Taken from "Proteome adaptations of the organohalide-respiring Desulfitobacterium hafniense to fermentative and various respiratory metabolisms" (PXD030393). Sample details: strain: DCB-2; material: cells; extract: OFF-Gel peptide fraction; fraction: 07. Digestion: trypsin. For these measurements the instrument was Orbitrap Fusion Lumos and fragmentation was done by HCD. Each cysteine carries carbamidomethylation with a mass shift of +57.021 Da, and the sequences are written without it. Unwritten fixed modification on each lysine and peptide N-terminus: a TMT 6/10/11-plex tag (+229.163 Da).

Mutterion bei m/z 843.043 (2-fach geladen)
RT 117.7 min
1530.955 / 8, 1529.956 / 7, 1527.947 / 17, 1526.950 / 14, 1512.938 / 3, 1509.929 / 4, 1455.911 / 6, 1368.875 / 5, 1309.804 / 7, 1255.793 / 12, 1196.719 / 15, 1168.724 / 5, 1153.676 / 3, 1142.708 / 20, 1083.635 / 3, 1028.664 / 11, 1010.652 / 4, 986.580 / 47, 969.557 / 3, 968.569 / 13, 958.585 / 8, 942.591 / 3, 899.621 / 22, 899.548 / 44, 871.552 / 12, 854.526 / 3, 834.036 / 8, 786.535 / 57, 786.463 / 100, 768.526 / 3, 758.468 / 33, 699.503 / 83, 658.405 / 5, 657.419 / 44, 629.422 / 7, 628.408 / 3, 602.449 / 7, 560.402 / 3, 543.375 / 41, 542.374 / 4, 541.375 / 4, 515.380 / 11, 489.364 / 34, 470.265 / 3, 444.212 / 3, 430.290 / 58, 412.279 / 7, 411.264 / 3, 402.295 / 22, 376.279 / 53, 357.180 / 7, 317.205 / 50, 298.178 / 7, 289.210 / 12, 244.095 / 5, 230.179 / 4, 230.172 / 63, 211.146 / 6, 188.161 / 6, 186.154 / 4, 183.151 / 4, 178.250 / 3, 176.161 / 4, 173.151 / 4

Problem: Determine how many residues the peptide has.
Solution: Length: 11 residues.

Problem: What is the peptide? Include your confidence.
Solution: SLLNEISPLLK [0.99]

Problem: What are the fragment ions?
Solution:
- internal-PL-CO, 183.15
- internal-PL, 211.15
- whole tag, 230.17
- internal-NE, 244.10
- a1, 289.21
- internal-ISP, 298.18
- b1, 317.21
- internal-LNE, 357.18
- y1, 376.28
- a2, 402.30
- internal-ISPL, 411.26
- b2-H2O, 412.28
- b2, 430.29
- internal-NEIS, 444.21
- internal-LLNE, 470.27
- y2, 489.36
- a3, 515.38
- b3, 543.38
- y3, 602.45
- a4, 629.42
- b4, 657.42
- y4, 699.50
- a5, 758.47
- y5-H2O, 768.53
- b5, 786.46
- y5, 786.54
- precursor-H2O++, 834.04
- a6, 871.55
- b6, 899.55
- y6, 899.62
- a7, 958.59
- b7-H2O, 968.57
- b7-NH3, 969.56
- b7, 986.58
- y7-H2O, 1010.65
- y7, 1028.66
- b8, 1083.64
- y8, 1142.71
- a9, 1168.72
- b9, 1196.72
- y9, 1255.79
- b10, 1309.80
- y10, 1368.88

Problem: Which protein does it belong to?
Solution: Glutamine synthetase catalytic region (Dhaf_1327, B8G265), residues 618 to 628.

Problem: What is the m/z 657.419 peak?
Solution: Assignment for m/z 657.419: b4, i.e. the first 4 residues (SLLN), charge 1+.

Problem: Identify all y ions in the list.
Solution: y1, y2, y3, y4, y5, y6, y7, y8, y9 and y10.

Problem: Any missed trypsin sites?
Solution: No.